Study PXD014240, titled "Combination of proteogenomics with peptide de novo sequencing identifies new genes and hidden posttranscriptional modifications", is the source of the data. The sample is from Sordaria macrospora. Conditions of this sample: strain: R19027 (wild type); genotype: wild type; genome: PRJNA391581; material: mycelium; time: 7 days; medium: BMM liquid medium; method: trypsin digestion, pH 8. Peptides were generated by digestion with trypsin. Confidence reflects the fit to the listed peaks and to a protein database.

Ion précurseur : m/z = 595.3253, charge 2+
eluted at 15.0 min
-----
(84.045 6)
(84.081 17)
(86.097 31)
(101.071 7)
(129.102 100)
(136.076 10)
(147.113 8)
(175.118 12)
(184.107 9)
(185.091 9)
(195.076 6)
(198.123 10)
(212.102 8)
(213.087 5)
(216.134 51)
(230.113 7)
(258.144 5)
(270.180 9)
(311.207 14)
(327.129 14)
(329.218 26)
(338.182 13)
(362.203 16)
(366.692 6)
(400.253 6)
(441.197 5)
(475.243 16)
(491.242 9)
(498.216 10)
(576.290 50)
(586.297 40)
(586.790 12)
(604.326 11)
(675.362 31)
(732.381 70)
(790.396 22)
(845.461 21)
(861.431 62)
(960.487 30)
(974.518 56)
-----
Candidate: SKIADALESQK (firm)
Elemental formula: C50H88N14O19 | Monoisotopic mass: 1188.6350 Da | Species: Sordaria macrospora | Neutral mass: 1188.636 Da
Interpreted peaks: y1 147.113, y3 362.203, y4 491.242, y5 604.326, y6 675.362, y6++ 338.182, y7 790.396, y8 861.431, y9 974.518, b2 216.134, b3 329.218, b4 400.253, b5++ 258.144, y1-H2O 129.102, b2-H2O 198.123, b3-H2O 311.207, imm. E-H2O 84.045, imm. K-NH3 84.081, imm. L/I 86.097, imm. Q 101.071